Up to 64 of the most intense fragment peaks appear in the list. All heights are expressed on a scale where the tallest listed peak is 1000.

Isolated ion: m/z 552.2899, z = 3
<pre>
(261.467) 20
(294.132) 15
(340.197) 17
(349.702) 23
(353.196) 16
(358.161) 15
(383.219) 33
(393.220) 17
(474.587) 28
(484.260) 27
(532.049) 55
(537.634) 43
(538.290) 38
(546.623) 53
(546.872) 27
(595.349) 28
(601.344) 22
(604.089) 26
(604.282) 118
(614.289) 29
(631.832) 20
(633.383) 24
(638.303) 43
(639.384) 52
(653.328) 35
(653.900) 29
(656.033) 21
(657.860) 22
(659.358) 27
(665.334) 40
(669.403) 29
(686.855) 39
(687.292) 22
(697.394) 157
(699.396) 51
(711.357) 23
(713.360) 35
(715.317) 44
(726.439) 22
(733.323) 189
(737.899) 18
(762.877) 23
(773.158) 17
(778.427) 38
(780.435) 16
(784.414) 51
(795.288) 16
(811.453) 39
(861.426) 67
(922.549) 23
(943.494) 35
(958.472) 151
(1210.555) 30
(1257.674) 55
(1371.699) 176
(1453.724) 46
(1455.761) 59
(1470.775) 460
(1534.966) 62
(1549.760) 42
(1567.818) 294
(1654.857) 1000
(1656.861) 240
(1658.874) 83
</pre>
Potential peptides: {"SPVGRVTPKEWRDQ": "99%"}
Mods: none | Elemental formula: C72H115N23O22 | Calculated mass: 1653.8587 Da | Explained intensity: 62% | Observed mass: 1653.848 Da | Order not shown by the fragments: R5-T7, W11-Q14
Identified fragments:
  294.132 y4-NH3 2+
  340.197 b7-H2O 2+
  358.161 y5-H2O 2+
  546.623 p-NH3 3+
  604.282 y4
  657.860 y10 2+
  669.403 a7
  697.394 b7
  715.317 y5-H2O
  733.323 y5
  784.414 y13 2+
  861.426 y6
  922.549 b9
  958.472 y7
  1371.699 y11
  1470.775 y12
  1567.818 y13
  1654.857 p

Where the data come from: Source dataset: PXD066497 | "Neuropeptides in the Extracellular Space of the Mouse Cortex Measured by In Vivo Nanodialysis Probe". The biological source of the sample is Mus musculus. Undigested sample; no protease applied. Note that the instrument was timsTOF Pro.